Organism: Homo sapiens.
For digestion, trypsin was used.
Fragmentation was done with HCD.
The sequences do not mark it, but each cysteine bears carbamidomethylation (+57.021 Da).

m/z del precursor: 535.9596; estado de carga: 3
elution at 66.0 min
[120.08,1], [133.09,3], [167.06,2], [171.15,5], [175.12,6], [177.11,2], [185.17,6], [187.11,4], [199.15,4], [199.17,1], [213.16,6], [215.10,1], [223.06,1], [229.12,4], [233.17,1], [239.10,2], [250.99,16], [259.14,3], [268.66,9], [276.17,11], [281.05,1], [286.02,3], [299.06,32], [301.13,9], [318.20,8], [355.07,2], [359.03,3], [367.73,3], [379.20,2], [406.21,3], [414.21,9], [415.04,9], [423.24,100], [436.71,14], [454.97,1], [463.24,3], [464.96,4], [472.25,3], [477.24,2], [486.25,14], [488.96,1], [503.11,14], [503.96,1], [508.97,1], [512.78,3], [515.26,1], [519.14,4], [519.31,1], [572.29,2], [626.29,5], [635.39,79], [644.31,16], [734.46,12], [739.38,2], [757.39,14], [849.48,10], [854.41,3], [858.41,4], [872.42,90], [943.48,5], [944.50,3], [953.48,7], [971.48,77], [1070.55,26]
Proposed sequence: YHLTELDVVLFTR (confidence 0.95)
Mods: none
Molecular formula: C75H116N18O21
Calculated monoisotopic mass: 1604.8562 Da
Precursor mass error: +0.5 ppm
Bond coverage: 11 of 12
Protein: Myosin light chain kinase 3 (MYLK3, Q32MK0)
Fragment annotation: 120.08 imm F, 171.15 internal-VV-CO, 175.12 y_1, 185.17 internal-VL-CO, 187.11 internal-DV-CO, 199.15 internal-VV, 213.16 internal-VL, 215.10 internal-DV, 229.12 internal-LD, 259.14 y_2-NH3, 268.66 y_4^2, 276.17 y_2, 301.13 b_2, 318.20 y_5^2, 367.73 y_6^2, 379.20 b_6^2, 414.21 b_3, 423.24 y_3, 436.71 b_7^2, 477.24 b_8-H2O^2, 486.25 b_8^2, 515.26 b_4, 626.29 b_5-H2O, 635.39 y_5, 644.31 b_5, 734.46 y_6, 739.38 b_6-H2O, 757.39 b_6, 849.48 y_7, 854.41 b_7-H2O, 872.42 b_7, 943.48 a_8, 953.48 b_8-H2O, 971.48 b_8, 1070.55 b_9